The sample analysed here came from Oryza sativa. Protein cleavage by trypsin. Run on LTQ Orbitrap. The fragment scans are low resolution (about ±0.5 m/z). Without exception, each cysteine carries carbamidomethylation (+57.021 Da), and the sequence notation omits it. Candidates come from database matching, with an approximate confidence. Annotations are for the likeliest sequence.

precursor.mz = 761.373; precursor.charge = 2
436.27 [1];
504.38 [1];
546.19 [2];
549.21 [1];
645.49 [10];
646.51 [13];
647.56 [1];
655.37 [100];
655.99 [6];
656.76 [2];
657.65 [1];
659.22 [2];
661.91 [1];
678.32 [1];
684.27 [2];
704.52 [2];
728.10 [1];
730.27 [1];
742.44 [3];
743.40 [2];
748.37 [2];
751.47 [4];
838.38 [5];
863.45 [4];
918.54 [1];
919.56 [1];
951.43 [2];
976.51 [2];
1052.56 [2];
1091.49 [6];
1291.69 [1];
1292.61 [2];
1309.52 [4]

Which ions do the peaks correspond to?
751.47 y6
838.38 y7 +S
1309.52 y11
655.37 y11++
684.27 b6
646.51 y11-H2O++

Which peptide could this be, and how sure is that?
LVPCTLSSDLCTR
Probability: 99%

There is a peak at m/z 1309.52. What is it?
The peak at m/z 1309.52 comes from y11, that is, the last 11 residues (PCTLSSDLCTR), charge 1+.

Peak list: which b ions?
b6.

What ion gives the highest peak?
That peak, m/z 655.37, is y11++: the last 11 residues (PCTLSSDLCTR), charge 2+.

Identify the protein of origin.
Os10g0508500 protein (Os10g0508500, Q0IWH8), residues 619 to 631; the same sequence is also encoded elsewhere (other genes: 3).